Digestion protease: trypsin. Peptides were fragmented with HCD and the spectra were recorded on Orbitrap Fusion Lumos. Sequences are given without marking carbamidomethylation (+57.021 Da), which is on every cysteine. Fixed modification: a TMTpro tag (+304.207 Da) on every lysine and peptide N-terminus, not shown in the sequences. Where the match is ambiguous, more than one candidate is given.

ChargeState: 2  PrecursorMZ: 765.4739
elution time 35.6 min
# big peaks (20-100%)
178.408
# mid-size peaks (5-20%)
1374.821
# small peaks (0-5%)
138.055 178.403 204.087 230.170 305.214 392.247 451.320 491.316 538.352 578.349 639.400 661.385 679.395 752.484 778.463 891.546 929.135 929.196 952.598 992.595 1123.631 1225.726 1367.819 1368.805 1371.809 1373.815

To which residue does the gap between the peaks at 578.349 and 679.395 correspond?
Here the gap is 101.046, a match for threonine (T) with its residue mass of 101.048.

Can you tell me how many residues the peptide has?
Residue count: 9.

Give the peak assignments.
y3 (639.400) | y4 (752.484) | b6 (891.546) | b4 (679.395) | y2 (538.352) | b5 (778.463) | b1 (392.247) | b2 (491.316) | y1 (451.320) | b4-18 (661.385) | y6 (952.598) | b7 (992.595) | b3 (578.349) | cleaved tag (305.214)

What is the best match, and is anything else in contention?
SVSTVLTSK - 99%

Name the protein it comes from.
Hemoglobin subunit alpha (HBA1, P69905), residues 132 to 140.

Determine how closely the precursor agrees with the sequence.
The deviation from the calculated m/z of 765.4734 is +0.7 ppm.

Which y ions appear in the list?
y1, y2, y3, y4 and y6.

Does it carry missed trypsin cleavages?
Missed cleavages: none.